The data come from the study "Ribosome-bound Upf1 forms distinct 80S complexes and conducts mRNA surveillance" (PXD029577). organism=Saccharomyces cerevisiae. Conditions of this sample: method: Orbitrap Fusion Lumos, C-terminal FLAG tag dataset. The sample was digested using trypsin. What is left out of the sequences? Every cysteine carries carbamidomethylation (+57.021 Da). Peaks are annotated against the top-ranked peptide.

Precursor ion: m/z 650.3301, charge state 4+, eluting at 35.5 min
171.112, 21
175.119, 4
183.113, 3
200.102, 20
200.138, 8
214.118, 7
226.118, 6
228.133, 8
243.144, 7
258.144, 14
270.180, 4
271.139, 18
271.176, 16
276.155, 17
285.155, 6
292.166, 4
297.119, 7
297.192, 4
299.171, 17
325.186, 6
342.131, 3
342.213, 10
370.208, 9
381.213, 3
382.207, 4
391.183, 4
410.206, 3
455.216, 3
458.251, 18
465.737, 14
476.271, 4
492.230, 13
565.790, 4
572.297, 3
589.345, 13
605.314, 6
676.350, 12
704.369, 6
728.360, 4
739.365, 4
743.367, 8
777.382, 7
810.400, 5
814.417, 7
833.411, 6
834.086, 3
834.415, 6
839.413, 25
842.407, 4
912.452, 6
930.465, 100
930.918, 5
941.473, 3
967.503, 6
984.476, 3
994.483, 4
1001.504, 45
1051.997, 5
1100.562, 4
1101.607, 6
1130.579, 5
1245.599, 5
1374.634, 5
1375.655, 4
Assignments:
276.16  y2
391.18  y3
492.23  y4
605.31  y5
676.35  y6
839.41  y7
967.50  y8
1130.58  y9
565.79  y9^2+
1245.60  y10
1374.63  y11
994.48  y16^2+
171.11  b2
270.18  b3
258.14  y2-18
285.16  internal AVN
Suggested sequence: VAVNLNKEENIEDYKYAITDEK, 0.99
Modifications: none; Elemental formula: C114H180N28O41; Monoisotopic mass: 2597.2861 Da; Bond coverage: 13 of 21; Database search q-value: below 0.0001; Source protein: Nucleolar complex protein 2 (NOC2, P39744); Residues: 208-229; Neutral mass: 2597.291 Da; Order taken from the database: V1-A2, N4-N6, K7-I11, E21-K22